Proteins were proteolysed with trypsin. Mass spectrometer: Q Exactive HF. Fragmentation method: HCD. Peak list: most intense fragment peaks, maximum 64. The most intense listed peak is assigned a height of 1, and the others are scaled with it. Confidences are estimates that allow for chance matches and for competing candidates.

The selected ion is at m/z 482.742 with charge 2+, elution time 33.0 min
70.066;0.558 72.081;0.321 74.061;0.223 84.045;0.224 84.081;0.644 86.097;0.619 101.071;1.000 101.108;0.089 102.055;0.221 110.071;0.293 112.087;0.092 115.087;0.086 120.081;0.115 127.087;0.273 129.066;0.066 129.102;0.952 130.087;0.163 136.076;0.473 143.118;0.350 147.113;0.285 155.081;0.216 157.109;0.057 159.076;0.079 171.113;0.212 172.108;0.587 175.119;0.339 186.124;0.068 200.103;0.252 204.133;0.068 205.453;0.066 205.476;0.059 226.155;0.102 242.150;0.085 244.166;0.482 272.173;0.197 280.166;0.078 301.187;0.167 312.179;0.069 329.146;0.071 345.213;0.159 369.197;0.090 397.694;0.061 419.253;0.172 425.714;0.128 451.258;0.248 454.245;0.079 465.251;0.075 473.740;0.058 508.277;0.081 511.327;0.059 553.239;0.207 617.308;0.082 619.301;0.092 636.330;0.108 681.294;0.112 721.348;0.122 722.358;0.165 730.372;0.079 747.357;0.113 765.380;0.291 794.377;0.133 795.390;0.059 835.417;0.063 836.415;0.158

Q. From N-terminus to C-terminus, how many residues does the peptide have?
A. Residue count: 8.

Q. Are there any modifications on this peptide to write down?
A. Yes. To report: carbamidomethylation on the N-terminus.

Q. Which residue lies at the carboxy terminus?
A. K = lysine.

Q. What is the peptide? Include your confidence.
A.
#1 [Carbamidomethyl]-AAEQYTPK (prob. 0.85)

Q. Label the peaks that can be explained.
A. immonium P at 70.066, immonium T at 74.061, immonium E-H2O at 84.045, immonium K-NH3 at 84.081, a1 at 101.071, immonium K at 101.108, immonium E at 102.055, b1 at 129.066, y1-H2O at 129.102, y1-NH3 at 130.087, immonium Y at 136.076, y1 at 147.113, a2 at 172.108, b2 at 200.103, y2-H2O at 226.155, y2 at 244.166, b3 at 329.146, y3 at 345.213, precursor-H2O(2+) at 473.740, y4 at 508.277, y5 at 636.330, y6 at 765.380, y7 at 836.415